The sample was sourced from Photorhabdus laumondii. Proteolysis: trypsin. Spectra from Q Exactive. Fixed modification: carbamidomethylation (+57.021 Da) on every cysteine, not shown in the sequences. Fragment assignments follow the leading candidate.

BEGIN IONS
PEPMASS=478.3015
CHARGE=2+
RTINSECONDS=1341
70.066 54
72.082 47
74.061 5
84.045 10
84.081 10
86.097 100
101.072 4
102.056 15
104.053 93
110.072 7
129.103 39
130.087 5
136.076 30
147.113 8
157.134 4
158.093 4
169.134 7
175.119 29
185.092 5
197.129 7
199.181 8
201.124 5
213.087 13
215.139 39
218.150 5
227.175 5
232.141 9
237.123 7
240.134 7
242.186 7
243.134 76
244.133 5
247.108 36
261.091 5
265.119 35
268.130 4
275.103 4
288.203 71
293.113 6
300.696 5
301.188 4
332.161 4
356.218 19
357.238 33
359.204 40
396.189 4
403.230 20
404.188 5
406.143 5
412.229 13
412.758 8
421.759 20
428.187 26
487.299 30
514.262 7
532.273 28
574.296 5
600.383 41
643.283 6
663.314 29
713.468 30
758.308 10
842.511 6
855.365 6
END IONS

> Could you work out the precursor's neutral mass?
954.588 Da, found by subtracting 1.00728 from the m/z and multiplying the difference by 2.

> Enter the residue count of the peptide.
8 residues in total.

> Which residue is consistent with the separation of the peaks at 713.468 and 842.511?
Gap 129.043: glutamate (E), residue mass 129.043.

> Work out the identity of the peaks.
175.12 y_1 | 359.20 y_3 | 487.30 y_4 | 600.38 y_5 | 300.70 y_5²⁺ | 713.47 y_6 | 357.24 y_6²⁺ | 842.51 y_7 | 421.76 y_7²⁺ | 243.13 b_2 | 356.22 b_3 | 158.09 y_1-NH3 | 412.76 y_7-H2O²⁺ | 215.14 a_2 | 185.09 PS internal | 199.18 IL-CO internal | 227.18 IL internal | 242.19 LK internal | 70.07 P immonium | 84.05 E-H2O immonium | 84.08 K-NH3 immonium | 86.10 L/I immonium | 102.06 E immonium

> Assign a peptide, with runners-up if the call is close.
LEILKPSR
Estimated confidence: 0.99

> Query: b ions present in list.
b2 and b3.

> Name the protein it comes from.
Lipoprotein (GPY51_11055, A0A6L9JKN6), residues 67 to 74.